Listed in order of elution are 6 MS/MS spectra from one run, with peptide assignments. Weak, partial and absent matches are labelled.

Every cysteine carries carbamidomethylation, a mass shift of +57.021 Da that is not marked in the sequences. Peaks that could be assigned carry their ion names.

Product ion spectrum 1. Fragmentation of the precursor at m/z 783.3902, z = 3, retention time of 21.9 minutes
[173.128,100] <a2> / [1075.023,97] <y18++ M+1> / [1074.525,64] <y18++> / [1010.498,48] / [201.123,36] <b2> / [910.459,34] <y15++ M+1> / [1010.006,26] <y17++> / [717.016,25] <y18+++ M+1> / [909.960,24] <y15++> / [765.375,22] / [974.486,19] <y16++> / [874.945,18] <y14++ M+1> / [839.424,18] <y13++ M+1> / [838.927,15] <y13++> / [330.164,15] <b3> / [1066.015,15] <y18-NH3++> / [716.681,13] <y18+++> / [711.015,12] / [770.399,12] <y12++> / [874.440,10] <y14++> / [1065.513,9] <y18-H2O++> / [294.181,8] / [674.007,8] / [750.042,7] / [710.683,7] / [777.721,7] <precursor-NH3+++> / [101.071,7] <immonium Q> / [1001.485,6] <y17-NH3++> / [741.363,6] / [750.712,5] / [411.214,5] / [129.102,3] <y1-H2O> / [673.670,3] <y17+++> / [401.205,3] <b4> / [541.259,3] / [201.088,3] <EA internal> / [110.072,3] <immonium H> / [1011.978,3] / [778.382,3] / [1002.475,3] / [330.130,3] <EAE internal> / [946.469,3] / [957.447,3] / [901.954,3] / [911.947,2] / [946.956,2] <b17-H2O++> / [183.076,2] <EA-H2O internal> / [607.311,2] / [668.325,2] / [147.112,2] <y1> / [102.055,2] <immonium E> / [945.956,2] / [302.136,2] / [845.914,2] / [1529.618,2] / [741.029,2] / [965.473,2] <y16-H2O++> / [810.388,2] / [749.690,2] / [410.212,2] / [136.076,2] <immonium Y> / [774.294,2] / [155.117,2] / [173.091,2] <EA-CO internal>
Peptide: TVEAEAAHGTVTRHYRMYQK
Certainty: 90%
Observed mass: 2347.149 Da; Order not shown by the fragments: T1-V2, G9-Q19

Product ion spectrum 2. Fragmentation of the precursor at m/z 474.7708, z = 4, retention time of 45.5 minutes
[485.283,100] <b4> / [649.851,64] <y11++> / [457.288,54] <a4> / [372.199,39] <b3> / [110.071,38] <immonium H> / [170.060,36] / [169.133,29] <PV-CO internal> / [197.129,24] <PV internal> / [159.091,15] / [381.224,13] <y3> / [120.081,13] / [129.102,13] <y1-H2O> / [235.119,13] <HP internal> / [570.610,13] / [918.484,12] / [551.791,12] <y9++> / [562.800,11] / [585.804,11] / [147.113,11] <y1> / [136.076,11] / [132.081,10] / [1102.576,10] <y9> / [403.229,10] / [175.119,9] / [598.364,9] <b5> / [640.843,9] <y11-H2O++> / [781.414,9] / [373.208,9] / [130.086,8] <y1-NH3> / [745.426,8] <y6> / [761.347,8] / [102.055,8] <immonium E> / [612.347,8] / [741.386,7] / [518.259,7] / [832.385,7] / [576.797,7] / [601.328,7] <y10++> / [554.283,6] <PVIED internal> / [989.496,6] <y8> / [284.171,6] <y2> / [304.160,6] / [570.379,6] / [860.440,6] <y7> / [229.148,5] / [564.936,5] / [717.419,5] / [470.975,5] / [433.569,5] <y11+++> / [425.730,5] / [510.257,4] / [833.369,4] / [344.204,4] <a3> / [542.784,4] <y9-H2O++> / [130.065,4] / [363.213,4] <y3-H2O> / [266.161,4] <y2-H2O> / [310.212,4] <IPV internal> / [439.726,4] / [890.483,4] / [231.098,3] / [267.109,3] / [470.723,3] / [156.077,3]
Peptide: RTNIIPVIEDARHPHK
Certainty: 99%
Observed mass: 1895.054 Da; Order not shown by the fragments: R1-N3, A11-H13

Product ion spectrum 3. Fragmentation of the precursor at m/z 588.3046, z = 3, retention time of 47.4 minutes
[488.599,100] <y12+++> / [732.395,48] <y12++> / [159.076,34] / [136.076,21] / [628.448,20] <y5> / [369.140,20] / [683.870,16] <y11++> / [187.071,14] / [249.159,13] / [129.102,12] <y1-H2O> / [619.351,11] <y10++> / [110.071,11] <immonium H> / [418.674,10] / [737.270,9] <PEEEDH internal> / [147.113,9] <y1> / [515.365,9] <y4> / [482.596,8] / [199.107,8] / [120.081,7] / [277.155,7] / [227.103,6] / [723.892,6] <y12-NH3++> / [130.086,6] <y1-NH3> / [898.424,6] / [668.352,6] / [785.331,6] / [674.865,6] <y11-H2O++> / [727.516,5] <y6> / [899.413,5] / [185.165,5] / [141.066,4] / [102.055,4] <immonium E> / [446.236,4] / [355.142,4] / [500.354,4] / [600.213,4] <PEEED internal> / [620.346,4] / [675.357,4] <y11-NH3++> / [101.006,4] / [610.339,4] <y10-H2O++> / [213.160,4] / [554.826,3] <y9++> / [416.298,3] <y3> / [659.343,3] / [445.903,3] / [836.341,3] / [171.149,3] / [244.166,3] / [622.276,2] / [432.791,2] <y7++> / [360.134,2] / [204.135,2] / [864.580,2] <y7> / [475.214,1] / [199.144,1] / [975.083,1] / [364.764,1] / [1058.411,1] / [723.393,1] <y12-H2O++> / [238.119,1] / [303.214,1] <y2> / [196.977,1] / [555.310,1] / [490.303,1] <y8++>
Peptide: (+42.01)-ADAPEEEDHVLVLRK
Certainty: 99%
Observed mass: 1761.892 Da; Order not shown by the fragments: A1-A3

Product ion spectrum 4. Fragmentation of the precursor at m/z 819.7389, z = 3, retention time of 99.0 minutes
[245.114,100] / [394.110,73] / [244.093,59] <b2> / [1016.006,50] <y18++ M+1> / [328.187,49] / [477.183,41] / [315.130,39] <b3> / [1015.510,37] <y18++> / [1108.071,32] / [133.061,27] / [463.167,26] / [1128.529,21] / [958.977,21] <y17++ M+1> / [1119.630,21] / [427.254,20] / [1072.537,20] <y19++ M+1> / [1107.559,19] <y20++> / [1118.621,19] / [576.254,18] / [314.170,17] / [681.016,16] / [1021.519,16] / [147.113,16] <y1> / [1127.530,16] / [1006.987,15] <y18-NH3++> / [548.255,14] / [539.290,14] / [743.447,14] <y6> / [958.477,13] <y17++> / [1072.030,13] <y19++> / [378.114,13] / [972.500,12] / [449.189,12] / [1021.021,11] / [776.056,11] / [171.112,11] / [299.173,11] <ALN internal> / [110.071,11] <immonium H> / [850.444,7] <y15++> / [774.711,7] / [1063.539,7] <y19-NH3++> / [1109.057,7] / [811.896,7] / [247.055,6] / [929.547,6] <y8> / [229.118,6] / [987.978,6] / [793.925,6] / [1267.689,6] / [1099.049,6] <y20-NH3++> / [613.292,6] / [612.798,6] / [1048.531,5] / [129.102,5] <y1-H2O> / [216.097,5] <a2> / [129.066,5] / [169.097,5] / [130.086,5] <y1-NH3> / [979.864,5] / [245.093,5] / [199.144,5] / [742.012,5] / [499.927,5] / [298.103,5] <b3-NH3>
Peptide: N(+0.98)QALNTDNYGHDLASVQALQRK
Certainty: 45%
Competing matches: NQ(+0.98)ALNTDNYGHDLASVQALQRK (confidence 45%)
Same sequence; the site is what is uncertain.
Observed mass: 2456.195 Da

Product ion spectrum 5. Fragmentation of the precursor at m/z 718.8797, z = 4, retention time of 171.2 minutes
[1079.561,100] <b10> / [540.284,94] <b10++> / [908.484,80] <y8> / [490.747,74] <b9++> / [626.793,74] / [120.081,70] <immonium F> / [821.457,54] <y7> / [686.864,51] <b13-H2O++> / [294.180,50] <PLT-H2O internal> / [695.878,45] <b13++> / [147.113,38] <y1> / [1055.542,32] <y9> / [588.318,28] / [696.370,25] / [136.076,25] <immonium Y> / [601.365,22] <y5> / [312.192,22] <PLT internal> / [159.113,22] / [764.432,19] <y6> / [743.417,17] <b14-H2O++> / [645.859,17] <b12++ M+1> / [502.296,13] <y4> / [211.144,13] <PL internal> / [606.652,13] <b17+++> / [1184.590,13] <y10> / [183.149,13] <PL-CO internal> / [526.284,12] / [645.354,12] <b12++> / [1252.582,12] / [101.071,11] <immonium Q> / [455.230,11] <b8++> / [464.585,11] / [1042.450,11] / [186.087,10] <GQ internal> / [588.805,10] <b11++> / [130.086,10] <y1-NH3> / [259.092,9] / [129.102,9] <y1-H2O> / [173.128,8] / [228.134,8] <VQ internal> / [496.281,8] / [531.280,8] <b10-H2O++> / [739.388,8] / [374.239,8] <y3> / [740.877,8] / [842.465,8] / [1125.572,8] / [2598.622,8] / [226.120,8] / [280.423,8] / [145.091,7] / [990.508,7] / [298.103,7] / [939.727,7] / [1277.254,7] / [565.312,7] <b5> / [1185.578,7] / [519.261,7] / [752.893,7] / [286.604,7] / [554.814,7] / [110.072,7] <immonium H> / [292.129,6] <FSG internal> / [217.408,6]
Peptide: IGRTHTQDAVPLTLGQEFSGYVQQVK
Certainty: 99%
Observed mass: 2871.490 Da; Order not shown by the fragments: I1-H5, T6-D8, L14-Q16, Q24-V25

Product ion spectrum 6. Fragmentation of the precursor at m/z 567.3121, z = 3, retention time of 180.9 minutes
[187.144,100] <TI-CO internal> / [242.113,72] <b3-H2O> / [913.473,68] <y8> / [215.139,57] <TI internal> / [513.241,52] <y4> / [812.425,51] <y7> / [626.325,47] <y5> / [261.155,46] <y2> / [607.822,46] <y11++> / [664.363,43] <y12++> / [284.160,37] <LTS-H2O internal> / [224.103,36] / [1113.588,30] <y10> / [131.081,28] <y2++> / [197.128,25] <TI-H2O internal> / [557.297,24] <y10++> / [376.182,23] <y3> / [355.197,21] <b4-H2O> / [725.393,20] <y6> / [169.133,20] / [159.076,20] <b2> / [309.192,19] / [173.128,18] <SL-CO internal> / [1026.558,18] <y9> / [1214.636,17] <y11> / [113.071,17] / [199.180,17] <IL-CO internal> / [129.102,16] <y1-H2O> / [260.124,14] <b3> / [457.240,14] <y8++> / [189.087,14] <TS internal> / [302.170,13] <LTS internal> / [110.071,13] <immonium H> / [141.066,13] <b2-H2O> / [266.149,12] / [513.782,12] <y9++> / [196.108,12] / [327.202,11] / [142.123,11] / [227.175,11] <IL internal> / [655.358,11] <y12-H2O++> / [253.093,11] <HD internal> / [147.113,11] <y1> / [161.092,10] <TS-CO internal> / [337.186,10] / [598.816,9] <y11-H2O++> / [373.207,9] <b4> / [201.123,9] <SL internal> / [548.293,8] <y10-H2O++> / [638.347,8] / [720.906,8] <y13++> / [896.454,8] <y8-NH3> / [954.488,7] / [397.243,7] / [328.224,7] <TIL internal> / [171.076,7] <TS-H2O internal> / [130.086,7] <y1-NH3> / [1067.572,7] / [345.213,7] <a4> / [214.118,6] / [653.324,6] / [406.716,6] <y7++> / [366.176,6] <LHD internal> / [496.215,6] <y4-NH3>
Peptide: GTTILTSLTSVLHDNK
Certainty: 90%
Observed mass: 1698.914 Da; Order not shown by the fragments: G1-T2

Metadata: Taxon: Homo sapiens. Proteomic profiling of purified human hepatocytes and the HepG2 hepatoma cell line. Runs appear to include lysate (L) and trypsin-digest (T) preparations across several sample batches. The sample: method: Q Exactive, LC-MS/MS. Digestion enzyme: trypsin. Fragmentation mode: HCD.